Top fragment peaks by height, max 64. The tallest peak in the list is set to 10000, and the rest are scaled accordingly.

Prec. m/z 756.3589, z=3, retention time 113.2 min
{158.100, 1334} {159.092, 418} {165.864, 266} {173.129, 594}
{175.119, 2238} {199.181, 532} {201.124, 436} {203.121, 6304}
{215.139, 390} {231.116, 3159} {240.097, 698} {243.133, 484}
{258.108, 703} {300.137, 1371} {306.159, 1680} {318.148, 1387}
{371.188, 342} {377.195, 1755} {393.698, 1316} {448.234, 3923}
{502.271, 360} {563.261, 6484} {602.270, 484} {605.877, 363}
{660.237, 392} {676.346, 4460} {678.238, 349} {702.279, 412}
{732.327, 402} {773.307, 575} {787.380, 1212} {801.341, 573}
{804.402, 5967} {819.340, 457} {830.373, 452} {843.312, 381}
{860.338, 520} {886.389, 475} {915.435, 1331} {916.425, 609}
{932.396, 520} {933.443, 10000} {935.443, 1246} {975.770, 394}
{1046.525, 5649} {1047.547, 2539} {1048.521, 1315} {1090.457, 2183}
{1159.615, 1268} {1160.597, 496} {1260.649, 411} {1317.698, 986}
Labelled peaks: y1 +R (175.119); y2 +M (306.159); y3 +A (377.195); y4 +A (448.234); y5 +D (563.261); y6 +L (676.346); y7 +Q (804.402); y8 +E (933.443); y9 +I (1046.525); y10 +L (1159.615); y11 +T (1260.649); y12 +G (1317.698); b2 +MV (231.116); b3 +S (318.148); b5 +IA (502.271); b7 +DD (732.327); y7-NH3 (787.380); y7-H2O 2+ (393.698); y8-H2O (915.435); y8-NH3 (916.425); b3-H2O (300.137); b8-H2O (801.341); b9-H2O (932.396); b11-H2O (1090.457); a2 (203.121); internal SI-CO (173.129); internal SI (201.124); internal TL (215.139); internal EQ-H2O (240.097); internal IE (243.133); internal EQ (258.108)
Candidate: MVSIADDSMGTLIEQLDAAMR
Estimated confidence: very strong, 99%
Other possibilities: none in contention
Mass error: -4.2 ppm | Explained intensity: 83% | Backbone bonds with an ion: 16 of 20 | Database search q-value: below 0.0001 | Order not fixed by the main ion series: M1-V2, I4-A5, S8-M9

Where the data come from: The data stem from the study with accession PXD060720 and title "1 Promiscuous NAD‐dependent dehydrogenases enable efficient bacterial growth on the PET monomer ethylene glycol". Biological source: Paracoccus denitrificans SD1. Digestion was done with trypsin. Fragmentation was carried out by HCD, with Orbitrap Exploris 480 as the instrument.